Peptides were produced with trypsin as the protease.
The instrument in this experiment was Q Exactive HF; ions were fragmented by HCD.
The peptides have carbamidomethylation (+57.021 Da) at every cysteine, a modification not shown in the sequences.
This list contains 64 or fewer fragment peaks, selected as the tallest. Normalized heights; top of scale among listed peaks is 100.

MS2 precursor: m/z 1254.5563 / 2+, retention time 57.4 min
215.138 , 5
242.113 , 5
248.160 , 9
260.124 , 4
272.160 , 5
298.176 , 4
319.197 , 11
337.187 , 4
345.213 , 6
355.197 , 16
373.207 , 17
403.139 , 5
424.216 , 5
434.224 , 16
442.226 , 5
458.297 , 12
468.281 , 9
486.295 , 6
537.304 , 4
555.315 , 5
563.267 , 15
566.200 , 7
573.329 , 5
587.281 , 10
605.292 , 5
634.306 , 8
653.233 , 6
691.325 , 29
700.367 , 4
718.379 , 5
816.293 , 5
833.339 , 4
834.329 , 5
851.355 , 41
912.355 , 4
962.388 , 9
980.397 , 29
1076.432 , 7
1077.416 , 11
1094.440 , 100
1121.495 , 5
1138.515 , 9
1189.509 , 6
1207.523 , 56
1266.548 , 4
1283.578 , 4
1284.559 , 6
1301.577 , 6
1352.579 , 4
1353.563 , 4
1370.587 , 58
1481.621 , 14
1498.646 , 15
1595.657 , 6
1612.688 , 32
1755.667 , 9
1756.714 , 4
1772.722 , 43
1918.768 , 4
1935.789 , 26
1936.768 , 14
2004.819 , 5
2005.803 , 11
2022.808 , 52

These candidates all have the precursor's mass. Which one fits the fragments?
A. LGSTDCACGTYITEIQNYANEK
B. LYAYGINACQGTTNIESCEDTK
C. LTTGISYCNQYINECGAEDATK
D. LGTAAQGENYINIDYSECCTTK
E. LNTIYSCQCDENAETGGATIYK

C, that is, LTTGISYCNQYINECGAEDATK. Series b and y, matched ions: 0 for A, 1 for B, 22 for C, 2 for D and 0 for E.

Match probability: 0.99
Fragment annotation: b2 (215.138); int(TTG-H2O) (242.113); y2 (248.160); int(TTG) (260.124); int(TGI) (272.160); b3-H2O (298.176); y3 (319.197); a4 (345.213); b4-H2O (355.197); b4 (373.207); int(CNQ) (403.139); y4 (434.224); a5 (458.297); b5-H2O (468.281); b5 (486.295); b6-H2O (555.315); y5 (563.267); int(YCNQ) (566.200); b6 (573.329); y6 (634.306); y7 (691.325); b7-H2O (718.379); y8-H2O (833.339); y8-NH3 (834.329); y8 (851.355); y9-H2O (962.388); y9 (980.397); y10-H2O (1076.432); y10-NH3 (1077.416); y10 (1094.440); b10-NH3 (1121.495); b10 (1138.515); y11-H2O (1189.509); y11 (1207.523); b11-H2O (1283.578); b11-NH3 (1284.559); b11 (1301.577); y12-H2O (1352.579); y12-NH3 (1353.563); y12 (1370.587); y13-NH3 (1481.621); y13 (1498.646); y14-NH3 (1595.657); y14 (1612.688); y15 (1772.722); y16-NH3 (1918.768); y16 (1935.789); y17-H2O (2004.819); y17-NH3 (2005.803); y17 (2022.808)